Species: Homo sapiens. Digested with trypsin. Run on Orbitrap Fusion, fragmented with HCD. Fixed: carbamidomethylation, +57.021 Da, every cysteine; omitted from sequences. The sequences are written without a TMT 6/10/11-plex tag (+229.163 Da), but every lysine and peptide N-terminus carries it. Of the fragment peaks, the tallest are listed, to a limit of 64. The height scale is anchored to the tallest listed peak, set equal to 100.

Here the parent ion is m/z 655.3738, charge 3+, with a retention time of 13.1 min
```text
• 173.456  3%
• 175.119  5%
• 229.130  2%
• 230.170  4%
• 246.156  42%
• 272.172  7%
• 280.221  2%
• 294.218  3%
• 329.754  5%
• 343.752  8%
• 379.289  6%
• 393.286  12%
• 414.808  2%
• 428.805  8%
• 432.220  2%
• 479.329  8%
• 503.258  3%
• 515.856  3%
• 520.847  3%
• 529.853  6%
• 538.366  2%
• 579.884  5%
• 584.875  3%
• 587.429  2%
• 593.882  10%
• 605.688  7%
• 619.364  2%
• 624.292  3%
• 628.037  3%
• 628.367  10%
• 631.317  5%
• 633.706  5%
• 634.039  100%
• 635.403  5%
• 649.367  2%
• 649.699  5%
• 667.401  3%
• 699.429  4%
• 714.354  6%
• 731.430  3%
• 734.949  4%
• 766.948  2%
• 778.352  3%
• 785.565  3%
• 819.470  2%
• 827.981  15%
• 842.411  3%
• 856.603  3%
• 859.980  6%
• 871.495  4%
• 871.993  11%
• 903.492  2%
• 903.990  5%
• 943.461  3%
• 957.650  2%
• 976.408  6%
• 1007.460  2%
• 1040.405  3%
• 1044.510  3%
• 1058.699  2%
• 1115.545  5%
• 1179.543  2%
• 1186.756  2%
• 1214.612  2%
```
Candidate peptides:
1) KVVATTQM(ox)QAADAR (99%)
Molecular formula: C77[13C]8H148N22[15N]2O26S
Calculated mass: 1963.0926 Da
Intensity explained: 70%
Backbone bonds with an ion: 12 of 13
Taxon: Homo sapiens
Neutral mass: 1963.100 Da
Order not fixed by the main ion series: A11-D12
Assignments:
175.12 y1
229.13 y2-17
230.17 whole tag
246.16 y2
294.22 b1^2
343.75 b2^2
393.29 b3^2
428.81 b4^2
432.22 y4
479.33 b5^2
503.26 y5
520.85 b6-18^2
529.85 b6^2
584.88 b7-18^2
587.43 b1
593.88 b7^2
631.32 y6
634.04 precursor-64^3
649.37 precursor-18^3
649.70 precursor-17^3
667.40 b8^2
714.35 y7-64
731.43 b9^2
766.95 b10^2
778.35 y7
785.57 b3
842.41 y8-64
856.60 b4
859.98 b12^2
943.46 y9-64
957.65 b5
1007.46 y9
1044.51 y10-64
1058.70 b6
1115.55 y11-64
1179.54 y11
1186.76 b7
1214.61 y12-64